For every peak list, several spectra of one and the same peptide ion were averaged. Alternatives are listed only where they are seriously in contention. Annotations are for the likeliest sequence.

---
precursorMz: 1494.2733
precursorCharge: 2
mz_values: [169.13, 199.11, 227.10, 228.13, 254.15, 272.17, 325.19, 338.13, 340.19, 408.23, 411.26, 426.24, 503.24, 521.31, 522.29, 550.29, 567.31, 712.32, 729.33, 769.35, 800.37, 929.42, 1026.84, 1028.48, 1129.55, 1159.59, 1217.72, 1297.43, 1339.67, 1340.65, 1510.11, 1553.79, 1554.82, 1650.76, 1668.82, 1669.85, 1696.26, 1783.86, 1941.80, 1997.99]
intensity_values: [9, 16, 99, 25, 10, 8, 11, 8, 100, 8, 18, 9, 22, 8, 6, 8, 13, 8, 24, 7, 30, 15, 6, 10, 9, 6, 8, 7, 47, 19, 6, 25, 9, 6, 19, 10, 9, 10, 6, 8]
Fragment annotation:
  272.17 y2
  503.24 y4
  729.33 y6
  800.37 y7
  929.42 y8
  1028.48 y9
  1129.55 y10
  1339.67 y12
  1553.79 y14
  1668.82 y15
  1783.86 y16
  1997.99 y18
  228.13 b2
  325.19 b3
  567.31 b5
  712.32 y6-NH3
  550.29 b5-NH3
  199.11 int(PE-CO)
  227.10 int(PE)
  254.15 int(PVG)
  340.19 int(PEI)
  411.26 int(PITV)
  426.24 int(PVGAT)
  1554.82 y14 isotope
  1669.85 y15 isotope
Peptide: VQPEIVPVGATIDDTLPITVEAPEAC[Carbamidomethyl]PR
Posterior probability: 99%
Elemental formula: C131H215N33O44S
Share of listed intensity explained: 83%
Cleavages seen: 15 of 27
Protein: Phenylalanine--tRNA ligase beta subunit (pheT, P07395)
Location: 188-215
Taxon: Escherichia coli
Order taken from the database: V1-Q2, E4-I5, V6-A10, T11-I12, T15-L16, P17-I18, P23-E24, A25-C26, P27-R28

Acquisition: Species: Escherichia coli. Fragment ions were generated by HCD.